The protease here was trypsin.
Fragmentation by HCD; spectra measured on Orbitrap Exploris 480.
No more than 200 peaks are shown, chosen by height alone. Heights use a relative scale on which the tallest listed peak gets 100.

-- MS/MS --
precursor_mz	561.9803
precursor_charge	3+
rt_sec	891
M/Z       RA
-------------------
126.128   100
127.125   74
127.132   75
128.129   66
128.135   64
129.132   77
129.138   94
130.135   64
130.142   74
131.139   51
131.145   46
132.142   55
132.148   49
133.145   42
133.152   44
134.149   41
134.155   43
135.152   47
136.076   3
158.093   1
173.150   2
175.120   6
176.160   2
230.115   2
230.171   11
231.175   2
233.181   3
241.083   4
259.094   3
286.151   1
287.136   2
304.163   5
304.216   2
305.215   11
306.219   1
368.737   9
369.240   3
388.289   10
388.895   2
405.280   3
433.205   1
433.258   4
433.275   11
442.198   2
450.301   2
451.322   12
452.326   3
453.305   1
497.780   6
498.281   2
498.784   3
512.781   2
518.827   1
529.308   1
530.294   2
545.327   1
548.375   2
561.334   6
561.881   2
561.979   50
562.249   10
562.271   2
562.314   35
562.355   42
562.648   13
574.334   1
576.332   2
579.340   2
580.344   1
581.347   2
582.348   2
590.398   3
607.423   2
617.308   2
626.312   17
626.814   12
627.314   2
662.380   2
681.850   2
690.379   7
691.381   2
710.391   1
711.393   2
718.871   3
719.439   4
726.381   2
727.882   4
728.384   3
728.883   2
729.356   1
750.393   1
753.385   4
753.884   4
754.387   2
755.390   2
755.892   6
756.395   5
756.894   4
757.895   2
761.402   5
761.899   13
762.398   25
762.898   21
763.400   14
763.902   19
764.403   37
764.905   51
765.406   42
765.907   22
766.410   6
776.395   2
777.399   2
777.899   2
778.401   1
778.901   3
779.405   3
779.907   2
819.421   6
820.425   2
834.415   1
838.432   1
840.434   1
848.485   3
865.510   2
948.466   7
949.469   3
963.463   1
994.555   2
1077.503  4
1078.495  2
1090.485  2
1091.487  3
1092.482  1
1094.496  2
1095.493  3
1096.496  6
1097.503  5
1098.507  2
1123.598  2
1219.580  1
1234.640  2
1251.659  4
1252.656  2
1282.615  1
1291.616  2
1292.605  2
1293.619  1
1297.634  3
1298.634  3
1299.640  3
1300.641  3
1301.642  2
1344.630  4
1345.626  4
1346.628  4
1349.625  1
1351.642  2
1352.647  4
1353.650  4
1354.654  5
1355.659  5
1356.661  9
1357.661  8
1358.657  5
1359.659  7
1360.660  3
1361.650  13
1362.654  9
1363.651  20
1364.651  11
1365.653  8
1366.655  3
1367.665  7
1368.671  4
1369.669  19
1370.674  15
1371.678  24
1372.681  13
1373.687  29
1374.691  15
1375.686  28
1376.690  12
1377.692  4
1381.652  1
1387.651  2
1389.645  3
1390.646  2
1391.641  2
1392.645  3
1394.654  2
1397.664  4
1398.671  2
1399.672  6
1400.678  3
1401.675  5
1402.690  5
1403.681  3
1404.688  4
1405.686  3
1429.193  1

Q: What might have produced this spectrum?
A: [TMTpro]-QQEEEERK[TMTpro] (prob. 0.99)

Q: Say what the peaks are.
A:
126.128,tag reporter
127.125,tag reporter
127.132,tag reporter
128.129,tag reporter
128.135,tag reporter
129.132,tag reporter
129.138,tag reporter
130.135,tag reporter
130.142,tag reporter
131.139,tag reporter
131.145,tag reporter
132.142,tag reporter
132.148,tag reporter
133.145,tag reporter
133.152,tag reporter
134.149,tag reporter
134.155,tag reporter
135.152,tag reporter
304.216,y2²⁺
305.215,tag ion
306.219,tag ion+i
368.737,y3²⁺
369.240,y3²⁺+i
405.280,a1
433.258,y4²⁺
433.275,b1
451.322,y1
452.326,y1+i
497.780,y5²⁺
498.281,y5²⁺+i
561.979,precursor³⁺
562.314,precursor³⁺+i
562.648,precursor³⁺+2i
590.398,y2-NH3
607.423,y2
617.308,b7²⁺
662.380,a3
690.379,b3
691.381,b3+i
719.439,y3-NH3
819.421,b4
820.425,b4+i
848.485,y4-NH3
865.510,y4
948.466,b5
949.469,b5+i
994.555,y5
1077.503,b6
1123.598,y6
1234.640,y7-NH3
1251.659,y7
1252.656,y7+i

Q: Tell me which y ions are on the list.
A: y1, y2, y3, y4, y5, y6 and y7.

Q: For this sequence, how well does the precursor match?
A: +6.3 ppm, based on a calculated m/z of 561.9768.

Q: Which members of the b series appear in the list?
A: b1, b3, b4, b5, b6 and b7.